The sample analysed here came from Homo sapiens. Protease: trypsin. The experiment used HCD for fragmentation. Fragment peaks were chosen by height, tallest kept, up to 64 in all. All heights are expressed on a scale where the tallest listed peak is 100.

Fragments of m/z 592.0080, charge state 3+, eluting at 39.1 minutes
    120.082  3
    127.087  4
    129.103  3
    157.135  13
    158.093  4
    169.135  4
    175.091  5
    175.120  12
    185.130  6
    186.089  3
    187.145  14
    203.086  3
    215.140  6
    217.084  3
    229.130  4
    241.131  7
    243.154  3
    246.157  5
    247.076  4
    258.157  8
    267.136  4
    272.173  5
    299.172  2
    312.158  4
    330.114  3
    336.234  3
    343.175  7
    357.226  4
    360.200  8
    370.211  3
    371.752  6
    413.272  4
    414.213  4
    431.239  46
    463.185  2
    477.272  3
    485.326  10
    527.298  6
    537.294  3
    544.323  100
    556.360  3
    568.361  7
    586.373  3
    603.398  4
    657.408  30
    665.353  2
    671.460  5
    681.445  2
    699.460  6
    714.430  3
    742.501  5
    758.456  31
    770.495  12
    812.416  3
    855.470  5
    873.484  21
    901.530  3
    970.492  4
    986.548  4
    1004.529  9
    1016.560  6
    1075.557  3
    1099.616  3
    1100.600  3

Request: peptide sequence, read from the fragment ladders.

The precursor ion at m/z 592.0080 carries charge 3+, so its neutral mass is 1773.002 Da.

y-ion ladder, read starting at the C-terminus, from H2O plus a proton (19.018):
y1 175.120: +156.102 = R
y2 246.157: +71.037 = A
y3 360.200: +114.043 = N
y4 431.239: +71.039 = A
y5 544.323: +113.084 = L/I
y6 657.408: +113.085 = L/I
y7 758.456: +101.048 = T
y8 873.484: +115.028 = D
y9 1004.529: +131.045 = M
y10 1075.557: +71.028 = A
From the last y ion up to MH+: 698.45 = a gap that this step does not resolve

b ions in order from the N-terminus, measured from a proton (1.007):
b2 258.157: +257.150 = possibly E + K, or R + T (order not shown)
b3 357.226: +99.069 = V
b4 485.326: +128.100 = K
b5 586.373: +101.047 = T
b6 699.460: +113.087 = L/I
b7 770.495: +71.035 = A
b8 901.530: +131.035 = M
b9 1016.560: +115.030 = D

Combined: (257.150 Da)VKTLAMDTLLANAR. These steps give only the mass of each gap. Each L may be isoleucine.

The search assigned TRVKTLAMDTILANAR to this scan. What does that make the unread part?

257.150: TR, 257.149 by calculation
Peptide mass: 1772.993 Da (calculated).

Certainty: 0.99
Ions assigned:
| m/z | ion |
|---|---|
| 157.135 | internal LA-CO |
| 158.093 | y1-NH3 |
| 175.091 | internal AM-CO |
| 175.120 | y1 |
| 185.130 | internal LA |
| 186.089 | internal AN |
| 187.145 | internal TL-CO |
| 203.086 | internal AM |
| 215.140 | internal TL |
| 217.084 | internal DT |
| 229.130 | y2-NH3 |
| 241.131 | b2-NH3 |
| 246.157 | y2 |
| 247.076 | internal MD |
| 258.157 | b2 |
| 299.172 | internal LAN |
| 343.175 | y3-NH3 |
| 357.226 | b3 |
| 360.200 | y3 |
| 370.211 | internal LANA |
| 414.213 | y4-NH3 |
| 431.239 | y4 |
| 485.326 | b4 |
| 527.298 | y5-NH3 |
| 544.323 | y5 |
| 568.361 | b5-H2O |
| 586.373 | b5 |
| 657.408 | y6 |
| 671.460 | a6 |
| 681.445 | b6-H2O |
| 699.460 | b6 |
| 742.501 | a7 |
| 758.456 | y7 |
| 770.495 | b7 |
| 855.470 | y8-H2O |
| 873.484 | y8 |
| 901.530 | b8 |
| 1004.529 | y9 |
| 1016.560 | b9 |
| 1075.557 | y10 |